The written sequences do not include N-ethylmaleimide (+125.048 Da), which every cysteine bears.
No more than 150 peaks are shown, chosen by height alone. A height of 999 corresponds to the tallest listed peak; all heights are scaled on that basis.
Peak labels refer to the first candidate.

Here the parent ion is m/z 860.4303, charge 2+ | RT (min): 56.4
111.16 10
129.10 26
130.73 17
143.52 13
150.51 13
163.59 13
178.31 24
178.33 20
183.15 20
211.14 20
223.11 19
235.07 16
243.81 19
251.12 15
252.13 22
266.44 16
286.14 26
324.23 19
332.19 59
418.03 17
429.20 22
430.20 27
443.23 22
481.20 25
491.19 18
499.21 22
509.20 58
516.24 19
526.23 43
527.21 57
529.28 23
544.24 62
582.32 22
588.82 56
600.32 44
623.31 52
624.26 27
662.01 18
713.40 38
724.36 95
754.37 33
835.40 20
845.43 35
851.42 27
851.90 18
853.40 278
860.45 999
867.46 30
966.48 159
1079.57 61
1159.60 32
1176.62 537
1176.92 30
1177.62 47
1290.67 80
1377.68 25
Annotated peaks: y3 (332.19) | y5 (623.31) | y6 (724.36) | y7 (853.40) | y8 (966.48) | y9 (1079.57) | y10 (1176.62) | y10^2+ (588.82) | y11 (1290.67) | y12 (1377.68) | b3 (286.14) | b5 (430.20) | b6 (544.24) | b8 (754.37) | b9 (867.46) | y1-H2O (129.10) | y4-NH3 (443.23) | y7-H2O (835.40) | y10-NH3 (1159.60) | b6-H2O (526.23) | b6-NH3 (527.21) | b7-NH3 (624.26) | a6 (516.24) | p-H2O^2+ (851.42) | int PL-CO (183.15) | int PL (211.14) | int PLI (324.23)
Candidates, best first: {"LGDGSNPLIETYQNAK": "99%"}
Modified residues: none
Elemental formula: C74H118N20O27
Precursor error: -0.9 ppm
Explained intensity: 54%
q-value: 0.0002
Measured neutral mass: 1718.846 Da
Stretches of unproven order: L1-D3, Y12-Q13, N14-K16

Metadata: The study covers Yarrowia lipolytica and Rhodotorula toruloides. Sample details: strain: IFO0880; material: cells; method: label-free data-dependent acquisition, Orbitrap Fusion Lumos. Protein cleavage by trypsin. The peptide ions were fragmented by HCD.